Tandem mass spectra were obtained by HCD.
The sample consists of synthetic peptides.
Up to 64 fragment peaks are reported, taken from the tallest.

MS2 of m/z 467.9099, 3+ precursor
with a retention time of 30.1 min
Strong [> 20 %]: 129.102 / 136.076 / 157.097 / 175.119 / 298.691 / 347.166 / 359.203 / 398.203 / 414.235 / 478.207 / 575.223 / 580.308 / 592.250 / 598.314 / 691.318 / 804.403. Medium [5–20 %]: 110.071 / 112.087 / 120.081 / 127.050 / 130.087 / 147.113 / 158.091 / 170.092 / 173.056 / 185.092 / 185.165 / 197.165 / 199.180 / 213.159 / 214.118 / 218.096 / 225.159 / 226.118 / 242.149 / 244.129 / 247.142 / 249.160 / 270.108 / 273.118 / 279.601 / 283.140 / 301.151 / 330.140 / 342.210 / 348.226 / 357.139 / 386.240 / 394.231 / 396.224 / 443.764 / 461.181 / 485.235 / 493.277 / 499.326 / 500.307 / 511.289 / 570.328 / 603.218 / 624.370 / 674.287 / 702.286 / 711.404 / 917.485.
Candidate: SPGDKILVNMGDR (99%)
Chemical formula: C58H100N18O20S; Monoisotopic mass: 1400.7082 Da; Share of listed intensity explained: 63%; Order not fixed by the main ion series: S1-P2, G3-D4, G11-D12
Labelled peaks: 112.09 is R-NH3 immonium | 157.10 is a2 | 158.09 is y1-NH3 | 173.06 is internal-GD | 175.12 is y1 | 185.09 is b2 | 185.17 is internal-LV-CO | 213.16 is internal-LV | 214.12 is a3 | 244.13 is internal-DK | 270.11 is internal-PGD | 273.12 is y2-NH3 | 301.15 is internal-GDK | 330.14 is y3-NH3 | 347.17 is y3 | 357.14 is b4 | 398.20 is internal-PGDK | 414.24 is internal-GDKI | 461.18 is y4-NH3 | 478.21 is y4 | 485.24 is b5 | 511.29 is internal-PGDKI | 570.33 is a6 | 575.22 is y5-NH3 | 580.31 is b6-H2O | 592.25 is y5 | 598.31 is b6 | 624.37 is internal-PGDKIL | 674.29 is y6-NH3 | 691.32 is y6 | 711.40 is b7 | 804.40 is y7 | 917.49 is y8